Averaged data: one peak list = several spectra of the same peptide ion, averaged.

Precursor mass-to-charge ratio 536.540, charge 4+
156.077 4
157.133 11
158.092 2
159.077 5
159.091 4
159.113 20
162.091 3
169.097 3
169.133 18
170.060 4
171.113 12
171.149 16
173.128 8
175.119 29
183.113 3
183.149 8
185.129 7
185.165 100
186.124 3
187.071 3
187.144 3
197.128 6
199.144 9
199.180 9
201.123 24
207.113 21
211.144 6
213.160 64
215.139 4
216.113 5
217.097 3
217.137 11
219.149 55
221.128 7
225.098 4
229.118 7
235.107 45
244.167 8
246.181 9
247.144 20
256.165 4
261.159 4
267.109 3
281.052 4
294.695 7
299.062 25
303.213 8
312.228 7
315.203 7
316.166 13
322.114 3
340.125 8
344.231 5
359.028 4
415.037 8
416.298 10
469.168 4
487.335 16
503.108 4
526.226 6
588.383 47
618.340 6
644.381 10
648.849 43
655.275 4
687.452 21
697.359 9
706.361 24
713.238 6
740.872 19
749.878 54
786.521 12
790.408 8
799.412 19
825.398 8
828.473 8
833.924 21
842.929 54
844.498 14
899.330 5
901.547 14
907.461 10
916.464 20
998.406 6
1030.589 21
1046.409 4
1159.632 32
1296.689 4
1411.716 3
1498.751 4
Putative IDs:
- IVVFSVSN(+0.98)HEEDVVTALKR (prob. 99%)
Modified residues: deamidation on N8
Elemental formula: C95H155N25O31
Explained intensity: 75%
Bonds covered: 17 of 18
Order not shown by the fragments: I1-V2
Identified fragments: 175.119 y1+; 303.213 y2+; 416.298 y3+; 487.335 y4+; 588.383 y5+; 294.695 y5++; 687.452 y6+; 344.231 y6++; 786.521 y7+; 901.547 y8+; 1030.589 y9+; 1159.632 y10+; 1296.689 y11+; 648.849 y11++; 1411.716 y12+; 706.361 y12++; 1498.751 y13+; 749.878 y13++; 799.412 y14++; 842.929 y15++; 916.464 y16++; 213.160 b2+; 312.228 b3+; 158.092 y1-NH3+; 697.359 y12-H2O++; 740.872 y13-H2O++; 790.408 y14-H2O++; 833.924 y15-H2O++; 907.461 y16-H2O++; 185.165 a2+; 157.133 internal AL-CO; 171.149 internal VV-CO; 173.128 internal VT-CO; 183.113 internal VT-H2O; 185.129 internal AL; 199.144 internal VV; 201.123 internal VT; 207.113 internal FS-CO; 217.097 internal FS-H2O; 219.149 internal VF-CO; 235.107 internal FS; 247.144 internal VF; 267.109 internal HE; 322.114 internal SN(+0.98)H-H2O; 340.125 internal SN(+0.98)H; 469.168 internal SN(+0.98)HE

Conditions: Sample organism: Escherichia coli. The data were collected using HCD fragmentation.